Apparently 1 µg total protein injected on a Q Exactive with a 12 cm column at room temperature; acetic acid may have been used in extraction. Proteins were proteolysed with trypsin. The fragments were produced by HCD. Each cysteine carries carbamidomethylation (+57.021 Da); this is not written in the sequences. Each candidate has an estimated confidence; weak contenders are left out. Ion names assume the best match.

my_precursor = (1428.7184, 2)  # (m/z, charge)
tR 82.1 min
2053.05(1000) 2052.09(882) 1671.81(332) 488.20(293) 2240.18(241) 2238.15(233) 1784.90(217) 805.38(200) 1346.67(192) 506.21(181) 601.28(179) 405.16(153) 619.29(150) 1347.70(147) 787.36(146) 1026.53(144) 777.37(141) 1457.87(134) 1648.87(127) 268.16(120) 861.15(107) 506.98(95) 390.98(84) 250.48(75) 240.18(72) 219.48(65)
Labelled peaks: 1346.67 -> y14, 1671.81 -> y18, 1784.90 -> y19 +L, 2052.09 -> y22 +PGI, 1026.53 -> y22²⁺, 405.16 -> b3 +CPF, 506.21 -> b4 +T, 619.29 -> b5 +I, 805.38 -> b6 +W, 2238.15 -> b22, 488.20 -> b4-H2O, 601.28 -> b5-H2O, 787.36 -> b6-H2O, 777.37 -> a6, 268.16 -> PGI internal
Top candidate: CPFTIWPGILGPGNPAGGGFQLTAGQSR, 90%
Mods: only the fixed ones | Formula: C129H194N36O36S | Monoisotopic mass: 2855.4177 Da | Share of listed intensity explained: 62% | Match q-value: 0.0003 | Order not fixed by the main ion series: C1-F3, P7-I9, G11-N14, P15-L22, T23-R28